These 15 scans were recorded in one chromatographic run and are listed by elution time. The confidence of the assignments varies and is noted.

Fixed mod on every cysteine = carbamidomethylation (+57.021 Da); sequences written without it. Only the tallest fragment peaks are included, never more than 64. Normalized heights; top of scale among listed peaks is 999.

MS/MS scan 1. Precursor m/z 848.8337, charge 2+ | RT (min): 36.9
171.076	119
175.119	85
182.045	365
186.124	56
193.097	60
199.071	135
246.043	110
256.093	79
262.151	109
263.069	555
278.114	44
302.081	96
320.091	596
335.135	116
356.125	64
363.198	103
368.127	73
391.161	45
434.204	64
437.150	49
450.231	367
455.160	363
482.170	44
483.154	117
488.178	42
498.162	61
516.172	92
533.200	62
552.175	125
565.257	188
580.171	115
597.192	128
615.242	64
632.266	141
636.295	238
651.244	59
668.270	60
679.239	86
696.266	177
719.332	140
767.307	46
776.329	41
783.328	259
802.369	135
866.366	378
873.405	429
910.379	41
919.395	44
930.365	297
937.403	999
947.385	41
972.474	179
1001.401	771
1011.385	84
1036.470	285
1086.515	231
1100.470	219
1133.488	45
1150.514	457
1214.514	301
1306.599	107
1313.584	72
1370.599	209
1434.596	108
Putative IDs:
* DM(+15.99)GYNVAMM(+31.99)ADSTSR [low, 45%]
* DM(+15.99)GYNVAM(+31.99)MADSTSR [low, 45%]
Annotation for the leading candidate:
| m/z | ion |
|---|---|
| 1001.401 | y9 |
| 320.091 | b3 |
| 263.069 | b2 |
| 450.231 | y4 |
| 455.160 | a4 |
| 1214.514 | y11 |
| 930.365 | y8 |
| 636.295 | y6 |
| 1100.470 | y10 |
| 565.257 | y5 |
| 696.266 | b6 |
| 632.266 | b6-CH4SO |
| 199.071 | b2-CH4SO |
| 597.192 | b5 |
| 483.154 | b4 |
| 335.135 | internal GYN |
| 580.171 | b5-NH3 |
| 262.151 | y2 |
| 1434.596 | y13 |
| 363.198 | y3 |
| 302.081 | b3-H2O |
| 679.239 | b6-NH3 |
| 175.119 | y1 |
| 256.093 | b3-CH4SO |
| 368.127 | internal M(+15.99)GY |
| 434.204 | internal GYNV |
| 533.200 | b5-CH4SO |
| 668.270 | a6 |
| 437.150 | internal AMM(+31.99)A |
| 767.307 | b7 |
| 391.161 | y7-H2O++ |
| 482.170 | internal M(+15.99)GYN |
| 278.114 | internal YN |

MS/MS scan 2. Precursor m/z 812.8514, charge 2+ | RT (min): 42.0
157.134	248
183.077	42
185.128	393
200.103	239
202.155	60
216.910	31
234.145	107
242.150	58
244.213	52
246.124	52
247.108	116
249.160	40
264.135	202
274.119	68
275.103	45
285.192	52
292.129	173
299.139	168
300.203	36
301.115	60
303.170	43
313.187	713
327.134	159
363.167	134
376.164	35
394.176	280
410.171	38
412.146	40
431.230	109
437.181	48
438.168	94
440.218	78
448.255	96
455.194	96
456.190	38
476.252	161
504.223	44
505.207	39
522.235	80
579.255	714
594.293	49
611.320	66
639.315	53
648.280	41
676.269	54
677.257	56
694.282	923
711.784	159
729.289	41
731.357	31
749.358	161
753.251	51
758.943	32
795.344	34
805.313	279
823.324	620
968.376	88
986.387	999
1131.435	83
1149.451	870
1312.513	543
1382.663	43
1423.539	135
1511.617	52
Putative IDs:
* LAQYYYEN(+0.98)GQCSK [very high, 99%]
Formula: C71H101N17O25S
Theoretical neutral mass: 1623.6875 Da
Stretches of unproven order: S12-K13
Annotation:
| m/z | ion |
|---|---|
| 986.387 | y8 |
| 694.282 | y6 |
| 1149.451 | y9 |
| 579.255 | y5 |
| 313.187 | b3 |
| 823.324 | y7 |
| 1312.513 | y10 |
| 185.128 | b2 |
| 394.176 | y3 |
| 805.313 | y7-H2O |
| 157.134 | a2 |
| 200.103 | internal AQ |
| 264.135 | internal QY-CO |
| 292.129 | internal QY |
| 299.139 | internal YY-CO |
| 476.252 | b4 |
| 711.784 | y11-H2O++ |
| 327.134 | internal YY |
| 1423.539 | y11-NH3 |
| 363.167 | internal AQY |
| 234.145 | y2 |
| 455.194 | internal QYY |
| 448.255 | a4 |
| 968.376 | y8-H2O |
| 1131.435 | y9-H2O |
| 522.235 | y4 |
| 611.320 | a5 |
| 301.115 | internal N(+0.98)GQ |
| 677.257 | y6-NH3 |
| 676.269 | y6-H2O |
| 639.315 | b5 |
| 1511.617 | y12 |
| 285.192 | a3 |
| 504.223 | y4-H2O |
| 505.207 | y4-NH3 |
| 376.164 | y3-H2O |

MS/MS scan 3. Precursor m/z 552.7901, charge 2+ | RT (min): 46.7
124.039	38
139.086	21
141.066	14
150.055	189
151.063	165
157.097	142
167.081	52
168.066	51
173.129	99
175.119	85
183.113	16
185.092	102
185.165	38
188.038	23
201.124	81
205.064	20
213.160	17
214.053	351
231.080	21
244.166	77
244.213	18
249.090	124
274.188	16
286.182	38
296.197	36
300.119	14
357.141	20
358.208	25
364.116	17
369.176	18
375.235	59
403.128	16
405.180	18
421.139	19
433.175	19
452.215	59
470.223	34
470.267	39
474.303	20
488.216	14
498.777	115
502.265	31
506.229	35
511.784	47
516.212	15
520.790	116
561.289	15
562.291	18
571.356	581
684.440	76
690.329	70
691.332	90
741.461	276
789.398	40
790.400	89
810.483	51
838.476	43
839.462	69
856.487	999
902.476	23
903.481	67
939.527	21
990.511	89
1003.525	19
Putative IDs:
* TM(+15.99)N(+0.98)GLPVTVR [very high, 99%]
Formula: C46H81N13O16S
Theoretical neutral mass: 1103.5645 Da
Stretches of unproven order: none
Annotation:
| m/z | ion |
|---|---|
| 856.487 | y8 |
| 571.356 | y5 |
| 741.461 | y7 |
| 249.090 | b2 |
| 520.790 | prec-CH4SO++ |
| 185.092 | b2-CH4SO |
| 173.129 | internal VT-CO |
| 175.119 | y1 |
| 201.124 | internal VT |
| 684.440 | y6 |
| 839.462 | y8-NH3 |
| 375.235 | y3 |
| 838.476 | y8-H2O |
| 470.267 | y9-CH4SO++ |
| 286.182 | y5++ |
| 470.223 | b5-CH4SO |
| 502.265 | y9++ |
| 358.208 | y3-NH3 |
| 939.527 | y9-CH4SO |
| 231.080 | b2-H2O |
| 474.303 | y4 |
| 357.141 | b4-CH4SO |
| 421.139 | b4 |
| 433.175 | internal M(+15.99)N(+0.98)GL |
| 1003.525 | y9 |
| 364.116 | b3 |
| 403.128 | b4-H2O |
| 274.188 | y2 |
| 183.113 | internal VT-H2O |
| 516.212 | b5-H2O |
| 300.119 | b3-CH4SO |

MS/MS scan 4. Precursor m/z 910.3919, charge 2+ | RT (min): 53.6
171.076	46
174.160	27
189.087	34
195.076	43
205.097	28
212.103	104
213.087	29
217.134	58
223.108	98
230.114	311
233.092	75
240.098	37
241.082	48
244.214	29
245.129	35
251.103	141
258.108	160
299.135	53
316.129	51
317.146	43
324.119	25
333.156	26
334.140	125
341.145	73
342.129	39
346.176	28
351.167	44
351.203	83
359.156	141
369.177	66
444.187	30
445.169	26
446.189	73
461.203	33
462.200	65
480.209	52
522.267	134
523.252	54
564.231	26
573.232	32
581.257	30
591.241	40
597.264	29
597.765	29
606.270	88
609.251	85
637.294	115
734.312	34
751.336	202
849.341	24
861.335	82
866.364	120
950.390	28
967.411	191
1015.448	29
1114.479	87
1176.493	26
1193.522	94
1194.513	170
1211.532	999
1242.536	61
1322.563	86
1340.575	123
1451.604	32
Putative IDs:
* YSTQEPFTDNNGN(+0.98)GFK [low, 50%]
* YSTQEPFTDNN(+0.98)GNGFK [low, 45%]
Annotation for the leading candidate:
| m/z | ion |
|---|---|
| 1211.532 | y11 |
| 230.114 | internal TQ |
| 751.336 | y7 |
| 967.411 | y9 |
| 1194.513 | y11-NH3 |
| 258.108 | internal QE |
| 359.156 | internal TQE |
| 251.103 | b2 |
| 334.140 | b3-H2O |
| 1340.575 | y12 |
| 866.364 | y8 |
| 637.294 | y6 |
| 212.103 | internal TQ-H2O |
| 223.108 | a2 |
| 1193.522 | y11-H2O |
| 606.270 | y11++ |
| 1114.479 | y10 |
| 1322.563 | y12-H2O |
| 609.251 | b5 |
| 351.203 | y3 |
| 233.092 | b2-H2O |
| 446.189 | internal STQE |
| 341.145 | internal TQE-H2O |
| 462.200 | b4-H2O |
| 217.134 | internal PF-CO |
| 523.252 | y5 |
| 299.135 | internal STQ-H2O |
| 480.209 | b4 |
| 171.076 | internal ST-H2O |
| 317.146 | internal STQ |
| 591.241 | b5-H2O |
| 240.098 | internal QE-H2O |
| 245.129 | internal PF |
| 189.087 | internal ST |
| 734.312 | y7-NH3 |
| 461.203 | internal PFTD |
| 1451.604 | y13-NH3 |
| 581.257 | a5 |
| 597.765 | y11-H2O++ iso1 |
| 597.264 | y11-H2O++ |
| 205.097 | internal GF |
| 950.390 | y9-NH3 |
| 346.176 | internal PFT |
| 445.169 | internal TDNN |
| 849.341 | y8-NH3 |

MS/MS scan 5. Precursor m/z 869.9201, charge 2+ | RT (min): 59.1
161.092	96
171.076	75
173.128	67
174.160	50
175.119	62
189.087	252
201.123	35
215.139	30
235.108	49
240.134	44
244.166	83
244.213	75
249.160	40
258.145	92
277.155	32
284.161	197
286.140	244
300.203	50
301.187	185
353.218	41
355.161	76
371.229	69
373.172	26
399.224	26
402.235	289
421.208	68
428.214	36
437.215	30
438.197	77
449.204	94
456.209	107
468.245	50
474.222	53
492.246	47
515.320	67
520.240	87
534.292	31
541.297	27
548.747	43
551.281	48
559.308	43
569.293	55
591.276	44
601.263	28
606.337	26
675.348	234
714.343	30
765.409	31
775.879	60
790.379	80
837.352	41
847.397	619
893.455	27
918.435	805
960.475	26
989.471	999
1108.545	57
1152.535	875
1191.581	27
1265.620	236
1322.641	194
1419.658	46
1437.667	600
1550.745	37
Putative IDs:
* TSIN(+0.98)GLYAAGDCITGPK [very high, 99%]
Formula: C74H119N19O27S
Theoretical neutral mass: 1737.8244 Da
Stretches of unproven order: T1-S2, P16-K17
Annotation:
| m/z | ion |
|---|---|
| 989.471 | y10 |
| 1152.535 | y11 |
| 918.435 | y9 |
| 847.397 | y8 |
| 1437.667 | y14 |
| 402.235 | y4 |
| 189.087 | b2 |
| 286.140 | internal IN(+0.98)G |
| 1265.620 | y12 |
| 675.348 | y6 |
| 284.161 | b3-H2O |
| 1322.641 | y13 |
| 301.187 | y3 |
| 456.209 | b5-H2O |
| 161.092 | a2 |
| 449.204 | internal N(+0.98)GLY |
| 244.166 | y2 |
| 790.379 | y7 |
| 171.076 | b2-H2O |
| 173.128 | internal SI-CO |
| 515.320 | y5 |
| 775.879 | y15++ |
| 569.293 | b6-H2O |
| 474.222 | b5 |
| 235.108 | internal YA |
| 1419.658 | y14-H2O |
| 249.160 | internal LY-CO |
| 1550.745 | y15 |
| 201.123 | internal SI |
| 277.155 | internal LY |
| 215.139 | internal IT |
| 399.224 | internal IN(+0.98)GL |
| 373.172 | internal SIN(+0.98)G |

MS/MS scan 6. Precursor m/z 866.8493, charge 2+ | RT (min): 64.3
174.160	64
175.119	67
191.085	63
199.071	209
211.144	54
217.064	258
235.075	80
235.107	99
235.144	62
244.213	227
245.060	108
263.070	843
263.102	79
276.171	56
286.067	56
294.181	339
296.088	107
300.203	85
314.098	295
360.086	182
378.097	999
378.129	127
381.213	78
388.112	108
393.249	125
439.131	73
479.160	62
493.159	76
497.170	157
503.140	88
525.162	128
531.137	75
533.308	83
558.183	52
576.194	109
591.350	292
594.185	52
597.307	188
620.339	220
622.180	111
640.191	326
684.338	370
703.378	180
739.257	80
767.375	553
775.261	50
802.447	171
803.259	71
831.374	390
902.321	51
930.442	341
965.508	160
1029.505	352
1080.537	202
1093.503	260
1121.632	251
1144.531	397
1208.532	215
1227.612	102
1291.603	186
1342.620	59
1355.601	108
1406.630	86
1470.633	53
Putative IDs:
* M(+15.99)DDFDYVM(+31.99)SGMVFK [low, 50%]
* M(+15.99)DDFDYVMSGM(+31.99)VFK [very low, 35%]
Annotation for the leading candidate:
| m/z | ion |
|---|---|
| 378.097 | b3 |
| 263.070 | b2 |
| 831.374 | y7 |
| 930.442 | y8 |
| 294.181 | y2 |
| 640.191 | b5 |
| 314.098 | b3-CH4SO |
| 1093.503 | y9 |
| 1208.532 | y10 |
| 199.071 | b2-CH4SO |
| 360.086 | b3-H2O |
| 497.170 | a4 |
| 525.162 | b4 |
| 378.129 | internal DDF |
| 393.249 | y3 |
| 622.180 | b5-H2O |
| 576.194 | b5-CH4SO |
| 1355.601 | y11 |
| 245.060 | b2-H2O |
| 235.107 | internal DF-CO |
| 235.075 | a2 |
| 739.257 | b6-CH4SO |
| 263.102 | internal DF |
| 493.159 | internal DDFD |
| 439.131 | internal M(+31.99)SGM |
| 803.259 | b6 |
| 276.171 | y2-H2O |
| 1470.633 | y12 |
| 902.321 | b7 |
| 775.261 | a6 |

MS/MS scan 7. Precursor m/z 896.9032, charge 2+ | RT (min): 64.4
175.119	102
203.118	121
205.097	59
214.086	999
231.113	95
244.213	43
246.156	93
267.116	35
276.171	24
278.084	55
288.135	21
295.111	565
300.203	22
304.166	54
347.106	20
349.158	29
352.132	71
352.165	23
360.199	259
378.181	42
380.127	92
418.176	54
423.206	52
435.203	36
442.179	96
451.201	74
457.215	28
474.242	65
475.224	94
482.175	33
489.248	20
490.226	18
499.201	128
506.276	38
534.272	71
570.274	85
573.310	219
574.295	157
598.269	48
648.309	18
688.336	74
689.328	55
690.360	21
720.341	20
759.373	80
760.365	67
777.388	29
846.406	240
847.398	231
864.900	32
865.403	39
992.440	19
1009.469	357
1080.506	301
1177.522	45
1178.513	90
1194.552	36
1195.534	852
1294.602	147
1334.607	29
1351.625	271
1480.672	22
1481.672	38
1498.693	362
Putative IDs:
* FM(+15.99)FGVN(+0.98)AYSADVNNAR [very high, 99%]
Formula: C78H113N21O26S
Theoretical neutral mass: 1791.7886 Da
Stretches of unproven order: F1-M2
Annotation:
| m/z | ion |
|---|---|
| 1195.534 | y11 |
| 295.111 | b2 |
| 1498.693 | y14 |
| 1009.469 | y9 |
| 1080.506 | y10 |
| 1351.625 | y13 |
| 360.199 | y3 |
| 846.406 | y8 |
| 573.310 | y5 |
| 1294.602 | y12 |
| 499.201 | b4 |
| 175.119 | y1 |
| 442.179 | b3 |
| 231.113 | b2-CH4SO |
| 246.156 | y2 |
| 1178.513 | y11-NH3 |
| 570.274 | a5 |
| 759.373 | y7 |
| 451.201 | internal M(+15.99)FGV |
| 688.336 | y6 |
| 534.272 | b5-CH4SO |
| 352.132 | internal M(+15.99)FG |
| 474.242 | y4 |
| 205.097 | internal FG |
| 304.166 | internal FGV |
| 598.269 | b5 |
| 1177.522 | y11-H2O |
| 378.181 | b3-CH4SO |
| 865.403 | prec-CH4SO++ iso1 |
| 1481.672 | y14-NH3 |
| 435.203 | b4-CH4SO |
| 267.116 | a2 |
| 864.900 | prec-CH4SO++ |
| 1334.607 | y13-NH3 |
| 457.215 | y4-NH3 |
| 1480.672 | y14-H2O |
| 992.440 | y9-NH3 |

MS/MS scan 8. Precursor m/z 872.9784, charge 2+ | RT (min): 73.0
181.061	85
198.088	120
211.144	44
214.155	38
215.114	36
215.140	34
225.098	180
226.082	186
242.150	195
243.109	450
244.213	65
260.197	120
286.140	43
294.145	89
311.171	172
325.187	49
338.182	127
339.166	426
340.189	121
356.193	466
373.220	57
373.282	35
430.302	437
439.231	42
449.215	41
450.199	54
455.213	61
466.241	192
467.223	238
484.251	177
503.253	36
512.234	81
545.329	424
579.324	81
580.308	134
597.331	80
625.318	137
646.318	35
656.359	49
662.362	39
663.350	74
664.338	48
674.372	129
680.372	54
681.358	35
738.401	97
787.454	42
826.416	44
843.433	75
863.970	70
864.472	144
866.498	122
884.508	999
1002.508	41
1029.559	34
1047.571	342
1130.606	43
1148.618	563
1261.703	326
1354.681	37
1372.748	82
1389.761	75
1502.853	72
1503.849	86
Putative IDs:
* QNLQITYPLEN(+0.98)GIIK [very high, 99%]
Formula: C79H129N19O25
Theoretical neutral mass: 1743.9407 Da
Stretches of unproven order: Q1-N2, I14-K15
Annotation:
| m/z | ion |
|---|---|
| 884.508 | y8 |
| 1148.618 | y10 |
| 356.193 | b3 |
| 243.109 | b2 |
| 430.302 | y4 |
| 339.166 | b3-NH3 |
| 545.329 | y5 |
| 1047.571 | y9 |
| 1261.703 | y11 |
| 467.223 | b4-NH3 |
| 242.150 | internal LQ |
| 466.241 | b4-H2O |
| 226.082 | b2-NH3 |
| 225.098 | b2-H2O |
| 484.251 | b4 |
| 864.472 | prec-NH3++ |
| 625.318 | internal PLEN(+0.98)GI |
| 580.308 | b5-NH3 |
| 674.372 | y6 |
| 338.182 | b3-H2O |
| 866.498 | y8-H2O |
| 340.189 | internal PLE |
| 260.197 | y2 |
| 1503.849 | y13 iso1 |
| 579.324 | b5-H2O |
| 512.234 | internal PLEN(+0.98)G |
| 597.331 | b5 |
| 1389.761 | y12 |
| 843.433 | b7-H2O |
| 1502.853 | y13 |
| 863.970 | prec-H2O++ |
| 455.213 | internal PLEN(+0.98) |
| 680.372 | b6-H2O |
| 656.359 | y6-H2O |
| 211.144 | internal PL |
| 286.140 | internal N(+0.98)GI |
| 1130.606 | y10-H2O |
| 787.454 | y7 |
| 214.155 | internal LQ-CO |
| 215.114 | a2 |
| 503.253 | internal YPLE |
| 373.282 | y3 |
| 681.358 | b6-NH3 |
| 1029.559 | y9-H2O |
| 215.140 | internal IT |

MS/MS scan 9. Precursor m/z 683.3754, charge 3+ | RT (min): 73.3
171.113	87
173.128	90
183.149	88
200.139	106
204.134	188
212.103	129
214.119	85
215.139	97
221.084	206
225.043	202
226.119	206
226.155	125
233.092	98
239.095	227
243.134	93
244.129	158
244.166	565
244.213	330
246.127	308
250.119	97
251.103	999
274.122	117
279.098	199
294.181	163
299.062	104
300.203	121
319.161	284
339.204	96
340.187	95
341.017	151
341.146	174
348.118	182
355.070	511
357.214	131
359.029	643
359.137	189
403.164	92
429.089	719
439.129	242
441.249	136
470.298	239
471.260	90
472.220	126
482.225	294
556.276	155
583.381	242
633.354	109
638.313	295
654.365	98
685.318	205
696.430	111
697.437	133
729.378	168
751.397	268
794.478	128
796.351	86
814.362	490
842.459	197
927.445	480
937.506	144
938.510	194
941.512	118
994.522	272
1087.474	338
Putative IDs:
* DKIILPNM(+15.99)IGSVIGVYN(+0.98)GK [very high, 99%]
Formula: C92H154N22O28S
Theoretical neutral mass: 2047.1024 Da
Stretches of unproven order: D1-K2, P6-N7, S11-V12, G14-V15, G18-K19
Annotation:
| m/z | ion |
|---|---|
| 638.313 | y6 |
| 482.225 | y4 |
| 319.161 | y3 |
| 994.522 | y10 |
| 751.397 | y7 |
| 583.381 | b5 |
| 470.298 | b4 |
| 226.119 | b2-H2O |
| 359.137 | internal PNM(+15.99) |
| 204.134 | y2 |
| 244.129 | b2 |
| 937.506 | y9 |
| 357.214 | b3 |
| 794.478 | b7 |
| 472.220 | internal LPNM(+15.99) |
| 941.512 | b8 |
| 339.204 | b3-H2O |
| 340.187 | b3-NH3 |
| 471.260 | b8++ |

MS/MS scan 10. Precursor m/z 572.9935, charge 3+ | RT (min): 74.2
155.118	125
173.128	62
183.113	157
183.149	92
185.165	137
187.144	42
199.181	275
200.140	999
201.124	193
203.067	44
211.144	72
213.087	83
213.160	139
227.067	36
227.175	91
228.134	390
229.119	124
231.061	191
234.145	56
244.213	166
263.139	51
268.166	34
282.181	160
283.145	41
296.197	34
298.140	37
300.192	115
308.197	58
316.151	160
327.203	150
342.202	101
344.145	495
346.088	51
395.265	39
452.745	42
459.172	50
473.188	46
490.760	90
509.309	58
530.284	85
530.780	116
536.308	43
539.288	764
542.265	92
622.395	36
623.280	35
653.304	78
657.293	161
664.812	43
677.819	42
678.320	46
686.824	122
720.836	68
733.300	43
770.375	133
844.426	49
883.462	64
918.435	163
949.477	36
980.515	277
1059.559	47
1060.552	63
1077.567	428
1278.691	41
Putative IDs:
* NIVLSLPPLIN(+0.98)GNHSK [very high, 98%]
Formula: C77H129N21O23
Theoretical neutral mass: 1715.9570 Da
Stretches of unproven order: N1-I2, L4-L6, G12-H14, S15-K16
Annotation:
| m/z | ion |
|---|---|
| 200.140 | a2 |
| 539.288 | y10++ |
| 1077.567 | y10 |
| 228.134 | b2 |
| 980.515 | y9 |
| 199.181 | internal LI-CO |
| 201.124 | internal LS |
| 657.293 | y6 |
| 282.181 | internal VLS-H2O |
| 183.113 | internal LS-H2O |
| 327.203 | b3 |
| 213.160 | internal IV |
| 185.165 | internal IV-CO |
| 770.375 | y7 |
| 229.119 | internal IN(+0.98) |
| 530.780 | y10-NH3++ |
| 300.192 | internal VLS |
| 342.202 | internal LIN(+0.98) |
| 542.265 | y5 |
| 183.149 | internal LP-CO |
| 227.175 | internal LI |
| 490.760 | y9++ |
| 530.284 | y10-H2O++ |
| 211.144 | internal LP |
| 883.462 | y8 |
| 173.128 | internal LS-CO |
| 509.309 | b5-H2O |
| 308.197 | internal LPP |
| 234.145 | y2 |
| 1059.559 | y10-H2O |
| 536.308 | internal PPLIN(+0.98) |
| 622.395 | b6-H2O |

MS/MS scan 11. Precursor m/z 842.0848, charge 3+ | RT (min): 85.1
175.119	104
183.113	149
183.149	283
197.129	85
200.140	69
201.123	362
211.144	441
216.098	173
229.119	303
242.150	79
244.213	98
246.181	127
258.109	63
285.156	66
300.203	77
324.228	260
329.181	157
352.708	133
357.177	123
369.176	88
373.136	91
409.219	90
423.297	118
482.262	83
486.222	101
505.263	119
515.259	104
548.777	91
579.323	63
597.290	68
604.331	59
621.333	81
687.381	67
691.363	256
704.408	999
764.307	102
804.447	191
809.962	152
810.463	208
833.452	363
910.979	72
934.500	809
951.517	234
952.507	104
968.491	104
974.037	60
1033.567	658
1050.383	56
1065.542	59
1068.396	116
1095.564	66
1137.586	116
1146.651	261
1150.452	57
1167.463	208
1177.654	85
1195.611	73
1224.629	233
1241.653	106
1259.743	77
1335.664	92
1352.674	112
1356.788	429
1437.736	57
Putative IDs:
* DLQEDYCSGVPLIVTEPVVSFR with an M+1 precursor [very high, 99%]
Formula: C112H175N27O37S
Theoretical neutral mass: 2522.2363 Da
Stretches of unproven order: D1-L2, D5-Y6, C7-G9, P17-V19, S20-F21
Annotation:
| m/z | ion |
|---|---|
| 704.408 | y6 |
| 934.500 | y8 |
| 1033.567 | y9 |
| 211.144 | internal PL |
| 1356.788 | y12 |
| 833.452 | y7 |
| 201.123 | a2 |
| 229.119 | b2 |
| 183.149 | internal PL-CO |
| 1146.651 | y10 |
| 324.228 | internal PLI |
| 1167.463 | b10 |
| 329.181 | a3 |
| 352.708 | y6++ |
| 357.177 | b3 |
| 423.297 | internal VPLI |
| 1068.396 | b9 |
| 175.119 | y1 |
| 764.307 | b6 |
| 486.222 | b4 |
| 373.136 | internal QED |
| 409.219 | y3 |
| 197.129 | internal VP |
| 242.150 | internal LQ |
| 1259.743 | y11 |
| 1195.611 | y21-H2O++ |
| 687.381 | y6-NH3 |
| 258.109 | internal QE |
| 1050.383 | b9-H2O |

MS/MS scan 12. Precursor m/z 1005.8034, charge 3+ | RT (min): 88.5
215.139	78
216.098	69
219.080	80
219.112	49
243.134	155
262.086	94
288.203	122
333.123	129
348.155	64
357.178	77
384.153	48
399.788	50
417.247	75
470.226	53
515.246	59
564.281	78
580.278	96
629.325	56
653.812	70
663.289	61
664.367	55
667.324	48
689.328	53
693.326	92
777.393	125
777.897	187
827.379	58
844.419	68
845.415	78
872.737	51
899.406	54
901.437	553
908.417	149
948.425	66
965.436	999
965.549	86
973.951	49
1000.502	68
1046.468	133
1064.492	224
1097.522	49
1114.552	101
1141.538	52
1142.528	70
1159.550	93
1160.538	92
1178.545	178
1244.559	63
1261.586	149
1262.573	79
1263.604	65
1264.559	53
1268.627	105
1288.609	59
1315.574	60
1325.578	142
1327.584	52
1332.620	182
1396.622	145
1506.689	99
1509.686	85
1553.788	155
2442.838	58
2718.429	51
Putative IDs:
* LENTGLDTSDLFAEIAMN(+0.98)VGTQEM(+15.99)ELR with an M+1 precursor [moderate, 75%]
* LENTGLDTSDLFAEIAMNVGTQ(+0.98)EM(+15.99)ELR with an M+1 precursor [very low, 15%]
Annotation for the leading candidate:
| m/z | ion |
|---|---|
| 243.134 | b2 |
| 1046.468 | b10 |
| 288.203 | y2 |
| 1506.689 | b14 |
| 1159.550 | b11 |
| 693.326 | y5 |
| 564.281 | y4 |
| 215.139 | a2 |
| 357.178 | b3 |
| 417.247 | y3 |
| 1142.528 | b11-NH3 |
| 1288.609 | b12-H2O |
| 515.246 | b5 |
| 827.379 | b8-NH3 |
| 629.325 | y5-CH4SO |
| 1141.538 | b11-H2O |

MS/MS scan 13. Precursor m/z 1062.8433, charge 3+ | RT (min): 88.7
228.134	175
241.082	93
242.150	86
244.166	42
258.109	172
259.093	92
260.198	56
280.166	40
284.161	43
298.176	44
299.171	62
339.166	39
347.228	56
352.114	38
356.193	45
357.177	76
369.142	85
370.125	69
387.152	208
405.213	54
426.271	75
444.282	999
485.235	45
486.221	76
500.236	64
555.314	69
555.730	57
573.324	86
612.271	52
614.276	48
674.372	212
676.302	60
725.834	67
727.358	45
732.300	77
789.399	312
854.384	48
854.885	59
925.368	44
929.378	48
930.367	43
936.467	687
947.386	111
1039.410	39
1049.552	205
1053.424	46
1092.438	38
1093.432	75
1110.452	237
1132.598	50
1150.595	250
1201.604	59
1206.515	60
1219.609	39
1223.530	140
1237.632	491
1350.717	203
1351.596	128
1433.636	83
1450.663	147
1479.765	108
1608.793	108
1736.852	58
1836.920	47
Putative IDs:
* AINN(+0.98)GNM(+15.99)SQYLQVQEELSTLFDTEPSLK [moderate, 80%]
* AINNGN(+0.98)M(+15.99)SQYLQVQEELSTLFDTEPSLK [very low, 15%]
Annotation for the leading candidate:
| m/z | ion |
|---|---|
| 444.282 | y4 |
| 936.467 | y8 |
| 1237.632 | y11 |
| 789.399 | y7 |
| 1150.595 | y10 |
| 1110.452 | b10 |
| 674.372 | y6 |
| 387.152 | internal QEE |
| 1049.552 | y9 |
| 1350.717 | y12 |
| 228.134 | internal IN |
| 258.109 | internal QE |
| 1450.663 | b13 |
| 1223.530 | b11 |
| 1351.596 | b12 |
| 947.386 | b9 |
| 1608.793 | y14 |
| 1479.765 | y13 |
| 241.082 | internal EE-H2O |
| 259.093 | internal EE |
| 573.324 | y5 |
| 242.150 | internal LQ |
| 369.142 | internal QEE-H2O |
| 1433.636 | b13-NH3 |
| 732.300 | b7 |
| 357.177 | internal VQE |
| 486.221 | internal VQEE |
| 1093.432 | b10-NH3 |
| 426.271 | y4-H2O |
| 555.314 | y5-H2O |
| 500.236 | internal QEEL |
| 299.171 | b3 |
| 1206.515 | b11-NH3 |
| 1736.852 | y15 |
| 347.228 | y3 |
| 260.198 | y2 |
| 405.213 | internal QYL |
| 1132.598 | y10-H2O |
| 929.378 | b9-H2O |
| 485.235 | internal QVQE |
| 356.193 | internal QVQ |
| 298.176 | internal PSL |
| 930.367 | b9-NH3 |
| 280.166 | internal PSL-H2O |
| 339.166 | internal VQE-H2O |
| 1092.438 | b10-H2O |

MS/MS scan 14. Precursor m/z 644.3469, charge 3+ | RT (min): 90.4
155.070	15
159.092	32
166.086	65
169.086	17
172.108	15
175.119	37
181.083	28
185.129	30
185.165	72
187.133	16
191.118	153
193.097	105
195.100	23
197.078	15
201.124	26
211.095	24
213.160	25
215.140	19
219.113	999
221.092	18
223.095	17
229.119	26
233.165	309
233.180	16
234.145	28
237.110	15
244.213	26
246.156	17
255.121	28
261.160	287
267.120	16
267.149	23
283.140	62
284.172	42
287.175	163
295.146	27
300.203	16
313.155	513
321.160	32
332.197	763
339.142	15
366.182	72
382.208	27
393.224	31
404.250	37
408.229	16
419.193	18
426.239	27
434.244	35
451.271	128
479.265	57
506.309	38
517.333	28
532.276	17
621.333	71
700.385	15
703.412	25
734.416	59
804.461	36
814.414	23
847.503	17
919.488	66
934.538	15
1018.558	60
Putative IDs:
* VLN(+0.98)GFPGQVVDTWLGLSK [high, 85%]
* anything else [very low, 15%]
Formula: C90H139N21O26
Theoretical neutral mass: 1930.0200 Da
Stretches of unproven order: V1-L2, N3-F5, P6-Q8, G15-L16, S17-K18
Annotation:
| m/z | ion |
|---|---|
| 185.165 | a2 |
| 919.488 | y8 |
| 1018.558 | y9 |
| 404.250 | y4 |
| 804.461 | y7 |
| 159.092 | imm W |
| 234.145 | y2 |
| 517.333 | y5 |
| 213.160 | b2 |
| 703.412 | y6 |
| 814.414 | b8 |
| 532.276 | b5 |
| 700.385 | y13++ |

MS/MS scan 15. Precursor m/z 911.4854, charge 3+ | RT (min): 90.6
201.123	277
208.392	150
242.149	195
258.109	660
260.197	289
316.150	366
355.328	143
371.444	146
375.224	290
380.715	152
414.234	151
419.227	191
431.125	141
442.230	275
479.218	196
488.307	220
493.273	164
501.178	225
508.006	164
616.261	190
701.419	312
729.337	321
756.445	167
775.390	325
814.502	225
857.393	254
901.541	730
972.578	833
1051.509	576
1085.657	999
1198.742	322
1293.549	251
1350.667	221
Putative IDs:
* VTDYAQN(+0.98)GDKEALQLLASLNVLDLK [high, 85%]
* anything else [very low, 15%]
Formula: C120H198N30O42
Theoretical neutral mass: 2731.4280 Da
Stretches of unproven order: V1-T2, A5-A12, L13-Q14, N20-V21, L24-K25
Annotation:
| m/z | ion |
|---|---|
| 1085.657 | y10 |
| 972.578 | y9 |
| 901.541 | y8 |
| 316.150 | b3 |
| 1198.742 | y11 |
| 701.419 | y6 |
| 375.224 | y3 |
| 260.197 | y2 |
| 201.123 | b2 |
| 442.230 | internal EALQ |
| 1293.549 | b12 |
| 814.502 | y7 |
| 488.307 | y4 |
| 479.218 | b4 |
| 242.149 | internal LQ |
| 414.234 | internal SLNV |

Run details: Organism of origin: Entamoeba histolytica HM-1:IMSS. Sample conditions: strain: HM-1:IMSS; material: trophozoites; genotype: HA-EhRacM overexpression; treatment: DSP crosslinking; medium: BIS medium; extract: anti-HA co-immunoprecipitation eluate. Protease: trypsin. MS used: Orbitrap Fusion Lumos.